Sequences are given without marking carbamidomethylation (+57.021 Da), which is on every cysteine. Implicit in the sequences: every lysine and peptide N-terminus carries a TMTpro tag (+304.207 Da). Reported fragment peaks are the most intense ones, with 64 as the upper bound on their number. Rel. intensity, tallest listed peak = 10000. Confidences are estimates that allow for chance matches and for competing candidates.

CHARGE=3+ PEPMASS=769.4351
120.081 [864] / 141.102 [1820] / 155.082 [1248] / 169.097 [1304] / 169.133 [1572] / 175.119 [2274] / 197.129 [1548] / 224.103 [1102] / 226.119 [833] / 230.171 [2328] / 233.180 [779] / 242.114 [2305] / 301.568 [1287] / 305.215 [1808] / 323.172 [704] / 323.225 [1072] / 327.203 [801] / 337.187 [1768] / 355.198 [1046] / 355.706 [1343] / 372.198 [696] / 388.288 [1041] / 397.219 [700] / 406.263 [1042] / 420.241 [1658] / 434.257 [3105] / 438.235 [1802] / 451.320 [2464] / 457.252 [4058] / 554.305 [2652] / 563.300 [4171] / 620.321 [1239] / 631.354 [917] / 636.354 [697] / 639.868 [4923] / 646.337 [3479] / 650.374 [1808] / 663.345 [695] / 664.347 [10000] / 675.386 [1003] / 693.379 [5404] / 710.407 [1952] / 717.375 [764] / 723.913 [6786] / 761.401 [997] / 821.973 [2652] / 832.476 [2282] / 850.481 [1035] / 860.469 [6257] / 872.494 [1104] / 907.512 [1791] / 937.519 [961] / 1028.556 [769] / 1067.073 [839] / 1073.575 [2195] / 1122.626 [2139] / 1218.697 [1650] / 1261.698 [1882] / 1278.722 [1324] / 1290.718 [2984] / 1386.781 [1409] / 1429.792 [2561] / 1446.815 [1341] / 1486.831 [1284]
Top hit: EETPVPAPGSITIPRPQGR (firm, 99%)
Modified residues: only the fixed ones | Share of listed intensity explained: 70% | Bonds covered: 10 of 18 | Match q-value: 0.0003 | Species: Rattus norvegicus | Order taken from the database: P8-I13, P14-R15, P16-G18
Annotated peaks:
141.102 → int(PA-CO)
155.082 → int(PG)
169.097 → int(PA)
169.133 → int(PV-CO)
175.119 → y1
197.129 → int(PV)
224.103 → int(PGS-H2O)
226.119 → int(PQ)
242.114 → int(PGS)
305.215 → whole tag
323.172 → int(PAPG)
355.198 → int(PGSI)
355.706 → y6++
406.263 → a1
434.257 → b1
457.252 → y4
563.300 → b2
631.354 → y12-NH3++
636.354 → a3
639.868 → y12++
646.337 → b3-H2O
664.347 → b3
675.386 → y13++
693.379 → y6-NH3
710.407 → y6
723.913 → y14++
761.401 → b4
821.973 → y16++
832.476 → a5
860.469 → b5
872.494 → y17++
907.512 → y8-NH3
1028.556 → b7
1261.698 → y12-NH3
1278.722 → y12
1429.792 → y14-NH3
1446.815 → y14

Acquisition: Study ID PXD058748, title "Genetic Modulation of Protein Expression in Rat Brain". The biological material was derived from Rattus norvegicus. Experimental condition: material: whole brain. Proteolysis: trypsin. Measured on Orbitrap Fusion (HCD).